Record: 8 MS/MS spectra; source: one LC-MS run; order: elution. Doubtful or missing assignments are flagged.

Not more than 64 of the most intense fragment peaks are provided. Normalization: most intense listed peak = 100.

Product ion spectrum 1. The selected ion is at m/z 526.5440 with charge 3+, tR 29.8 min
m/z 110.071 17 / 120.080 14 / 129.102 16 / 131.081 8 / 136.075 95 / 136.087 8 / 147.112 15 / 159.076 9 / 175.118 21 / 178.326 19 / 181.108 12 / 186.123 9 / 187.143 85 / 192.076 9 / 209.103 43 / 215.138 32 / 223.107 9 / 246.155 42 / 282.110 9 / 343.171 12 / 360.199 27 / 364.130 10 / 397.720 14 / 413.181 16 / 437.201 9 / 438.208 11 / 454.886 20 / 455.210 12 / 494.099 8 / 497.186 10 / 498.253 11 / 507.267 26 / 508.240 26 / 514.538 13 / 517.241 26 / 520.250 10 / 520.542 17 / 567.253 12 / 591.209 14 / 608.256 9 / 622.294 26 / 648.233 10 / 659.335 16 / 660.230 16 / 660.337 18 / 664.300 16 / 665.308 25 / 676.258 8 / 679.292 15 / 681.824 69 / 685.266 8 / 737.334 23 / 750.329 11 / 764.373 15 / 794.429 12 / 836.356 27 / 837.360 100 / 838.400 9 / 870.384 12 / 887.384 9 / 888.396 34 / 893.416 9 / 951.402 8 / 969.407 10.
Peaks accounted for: -
Shortlist: unidentified

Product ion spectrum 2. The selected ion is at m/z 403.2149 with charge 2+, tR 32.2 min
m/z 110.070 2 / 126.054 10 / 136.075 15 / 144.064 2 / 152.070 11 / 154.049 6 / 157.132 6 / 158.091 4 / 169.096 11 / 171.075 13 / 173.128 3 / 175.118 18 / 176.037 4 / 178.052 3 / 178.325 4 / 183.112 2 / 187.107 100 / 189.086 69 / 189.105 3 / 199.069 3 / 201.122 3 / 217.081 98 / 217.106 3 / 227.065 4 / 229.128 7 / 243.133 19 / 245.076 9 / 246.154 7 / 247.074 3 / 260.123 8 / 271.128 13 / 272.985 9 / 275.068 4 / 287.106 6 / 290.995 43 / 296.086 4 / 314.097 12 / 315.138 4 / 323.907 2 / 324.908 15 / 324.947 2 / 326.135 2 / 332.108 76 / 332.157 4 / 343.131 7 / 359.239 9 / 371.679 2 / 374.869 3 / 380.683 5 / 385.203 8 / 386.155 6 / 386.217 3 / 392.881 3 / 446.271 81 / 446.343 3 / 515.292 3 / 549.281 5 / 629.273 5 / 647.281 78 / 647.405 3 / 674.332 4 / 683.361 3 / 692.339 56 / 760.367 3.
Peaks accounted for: -
Shortlist: no confident match

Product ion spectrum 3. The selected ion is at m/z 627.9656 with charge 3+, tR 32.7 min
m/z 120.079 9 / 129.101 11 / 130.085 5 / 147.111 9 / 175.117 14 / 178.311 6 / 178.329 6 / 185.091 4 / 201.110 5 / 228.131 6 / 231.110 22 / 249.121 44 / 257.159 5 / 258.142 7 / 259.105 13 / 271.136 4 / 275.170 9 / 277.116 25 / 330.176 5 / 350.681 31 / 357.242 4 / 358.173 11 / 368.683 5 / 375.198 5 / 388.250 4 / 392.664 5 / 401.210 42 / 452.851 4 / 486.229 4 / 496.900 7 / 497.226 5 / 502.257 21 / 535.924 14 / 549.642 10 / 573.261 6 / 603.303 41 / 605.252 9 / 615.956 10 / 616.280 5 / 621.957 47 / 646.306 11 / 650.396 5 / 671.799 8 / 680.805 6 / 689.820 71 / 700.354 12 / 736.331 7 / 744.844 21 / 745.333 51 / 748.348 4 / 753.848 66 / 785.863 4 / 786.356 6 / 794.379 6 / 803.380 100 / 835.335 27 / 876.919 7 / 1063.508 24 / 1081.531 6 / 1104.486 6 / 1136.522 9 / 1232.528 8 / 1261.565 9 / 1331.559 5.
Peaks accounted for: -
Shortlist: none found

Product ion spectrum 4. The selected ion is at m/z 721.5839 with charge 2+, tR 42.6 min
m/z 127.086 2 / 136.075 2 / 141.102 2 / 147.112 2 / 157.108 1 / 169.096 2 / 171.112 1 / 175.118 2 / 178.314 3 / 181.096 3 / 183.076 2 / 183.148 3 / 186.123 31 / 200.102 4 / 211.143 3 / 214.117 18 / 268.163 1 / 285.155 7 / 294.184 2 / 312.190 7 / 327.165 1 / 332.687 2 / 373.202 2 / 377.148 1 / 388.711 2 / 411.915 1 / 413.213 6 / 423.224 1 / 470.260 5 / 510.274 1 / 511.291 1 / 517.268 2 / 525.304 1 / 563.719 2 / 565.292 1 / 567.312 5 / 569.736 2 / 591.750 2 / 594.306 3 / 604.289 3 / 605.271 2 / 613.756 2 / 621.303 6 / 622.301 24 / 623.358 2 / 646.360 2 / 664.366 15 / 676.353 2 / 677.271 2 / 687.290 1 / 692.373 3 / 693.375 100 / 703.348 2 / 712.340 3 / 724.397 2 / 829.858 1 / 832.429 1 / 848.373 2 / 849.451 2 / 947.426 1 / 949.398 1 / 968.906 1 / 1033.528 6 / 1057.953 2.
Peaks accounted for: -
Shortlist: unidentified

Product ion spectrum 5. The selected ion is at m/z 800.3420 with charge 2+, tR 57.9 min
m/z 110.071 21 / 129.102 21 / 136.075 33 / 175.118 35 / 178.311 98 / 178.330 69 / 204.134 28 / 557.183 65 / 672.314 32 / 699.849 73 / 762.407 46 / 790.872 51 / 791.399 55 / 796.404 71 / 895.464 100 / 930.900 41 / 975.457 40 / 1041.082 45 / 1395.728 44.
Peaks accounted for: -
Shortlist: none found

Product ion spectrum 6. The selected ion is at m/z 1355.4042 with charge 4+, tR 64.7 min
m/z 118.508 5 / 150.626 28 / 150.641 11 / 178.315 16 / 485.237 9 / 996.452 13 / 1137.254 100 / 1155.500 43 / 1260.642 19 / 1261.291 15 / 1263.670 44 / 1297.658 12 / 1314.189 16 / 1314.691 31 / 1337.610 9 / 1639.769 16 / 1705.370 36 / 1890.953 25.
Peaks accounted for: -
Shortlist: no reliable match

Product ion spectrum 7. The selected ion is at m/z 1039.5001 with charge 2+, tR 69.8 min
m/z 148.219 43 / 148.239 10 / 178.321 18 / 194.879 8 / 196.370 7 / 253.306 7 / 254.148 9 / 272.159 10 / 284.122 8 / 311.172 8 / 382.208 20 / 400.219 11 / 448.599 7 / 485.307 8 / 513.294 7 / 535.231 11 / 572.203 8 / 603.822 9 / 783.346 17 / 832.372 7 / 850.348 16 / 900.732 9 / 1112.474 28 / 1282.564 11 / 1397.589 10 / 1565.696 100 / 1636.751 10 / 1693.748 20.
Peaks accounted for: -
Shortlist: no confident match

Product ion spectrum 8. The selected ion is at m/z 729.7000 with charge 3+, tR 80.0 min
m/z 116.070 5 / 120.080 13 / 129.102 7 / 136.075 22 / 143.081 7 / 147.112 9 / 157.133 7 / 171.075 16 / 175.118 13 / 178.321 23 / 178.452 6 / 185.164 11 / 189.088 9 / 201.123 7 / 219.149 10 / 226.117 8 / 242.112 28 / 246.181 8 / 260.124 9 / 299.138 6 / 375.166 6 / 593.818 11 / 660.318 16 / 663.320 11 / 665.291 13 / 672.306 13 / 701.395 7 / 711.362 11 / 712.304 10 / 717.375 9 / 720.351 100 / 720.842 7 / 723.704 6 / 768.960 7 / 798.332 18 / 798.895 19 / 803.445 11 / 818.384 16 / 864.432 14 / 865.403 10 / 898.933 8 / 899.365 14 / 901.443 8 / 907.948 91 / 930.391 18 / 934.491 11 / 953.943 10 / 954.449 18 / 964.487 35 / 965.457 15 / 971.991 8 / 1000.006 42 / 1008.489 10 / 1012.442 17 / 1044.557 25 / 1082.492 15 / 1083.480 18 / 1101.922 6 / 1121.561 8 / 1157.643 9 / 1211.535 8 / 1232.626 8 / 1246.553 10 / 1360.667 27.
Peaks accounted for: y1 = 147.112; y2 = 246.181; y9 = 1044.557; y10 = 1157.643; y12++ = 717.375; y14++ = 864.432; y15++ = 907.948; y16++ = 964.487; y17++ = 1000.006; b2 = 189.088; b3 = 260.124; y1-H2O = 129.102; y15-H2O++ = 898.933; b2-H2O = 171.075; b3-H2O = 242.112; b9-H2O = 1012.442; prec-H2O+++ = 723.704; Imm-F = 120.080; Imm-Y = 136.075
Shortlist: {"STAISMYFELPKEDLTDVK": 0.99}

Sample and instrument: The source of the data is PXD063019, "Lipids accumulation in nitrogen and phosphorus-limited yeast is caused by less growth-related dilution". Species listed for the study: Yarrowia lipolytica and Rhodotorula toruloides. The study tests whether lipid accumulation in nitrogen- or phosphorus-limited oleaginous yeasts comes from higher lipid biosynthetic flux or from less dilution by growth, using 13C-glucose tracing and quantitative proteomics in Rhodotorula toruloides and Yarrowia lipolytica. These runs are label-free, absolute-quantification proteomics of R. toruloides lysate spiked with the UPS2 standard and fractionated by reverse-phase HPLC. The proteins were cleaved with trypsin. For these spectra the fragmentation method was HCD.